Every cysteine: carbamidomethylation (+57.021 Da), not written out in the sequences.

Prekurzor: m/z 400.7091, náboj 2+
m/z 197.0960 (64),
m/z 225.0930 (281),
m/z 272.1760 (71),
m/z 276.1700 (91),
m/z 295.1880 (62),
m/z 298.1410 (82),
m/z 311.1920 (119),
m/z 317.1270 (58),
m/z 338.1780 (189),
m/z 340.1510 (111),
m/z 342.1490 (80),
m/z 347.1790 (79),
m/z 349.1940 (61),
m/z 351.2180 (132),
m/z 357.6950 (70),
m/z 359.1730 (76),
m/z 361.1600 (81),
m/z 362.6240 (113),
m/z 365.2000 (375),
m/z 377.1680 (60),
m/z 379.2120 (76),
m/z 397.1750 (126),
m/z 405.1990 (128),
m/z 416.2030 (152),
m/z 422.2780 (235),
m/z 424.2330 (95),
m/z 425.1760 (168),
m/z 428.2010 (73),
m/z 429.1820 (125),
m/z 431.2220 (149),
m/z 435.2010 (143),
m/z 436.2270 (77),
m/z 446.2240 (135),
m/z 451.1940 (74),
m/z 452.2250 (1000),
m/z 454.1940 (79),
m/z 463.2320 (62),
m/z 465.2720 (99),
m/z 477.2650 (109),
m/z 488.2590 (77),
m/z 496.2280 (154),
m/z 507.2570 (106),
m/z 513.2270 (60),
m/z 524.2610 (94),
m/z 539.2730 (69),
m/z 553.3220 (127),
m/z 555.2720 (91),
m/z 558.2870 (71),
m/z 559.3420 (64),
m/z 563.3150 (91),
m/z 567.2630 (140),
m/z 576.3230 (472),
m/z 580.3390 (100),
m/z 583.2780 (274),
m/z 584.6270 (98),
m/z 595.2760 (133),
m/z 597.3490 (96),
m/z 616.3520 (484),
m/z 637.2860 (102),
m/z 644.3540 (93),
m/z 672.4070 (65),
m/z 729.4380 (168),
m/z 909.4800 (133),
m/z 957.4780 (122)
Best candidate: SHLNMAK, more likely than not, 80%
Neutral mass: 799.404 Da
Labelled peaks:
317.1270 internal-NMA
338.1780 b3
349.1940 y3
359.1730 internal-LNM
424.2330 a4
435.2010 b4-NH3
452.2250 b4
463.2320 y4
576.3230 y5
637.2860 b6-NH3

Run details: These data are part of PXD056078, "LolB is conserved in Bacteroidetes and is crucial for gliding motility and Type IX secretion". Organism(s): Flavobacterium johnsoniae. The protease used was trypsin. Instrument of acquisition: timsTOF Pro.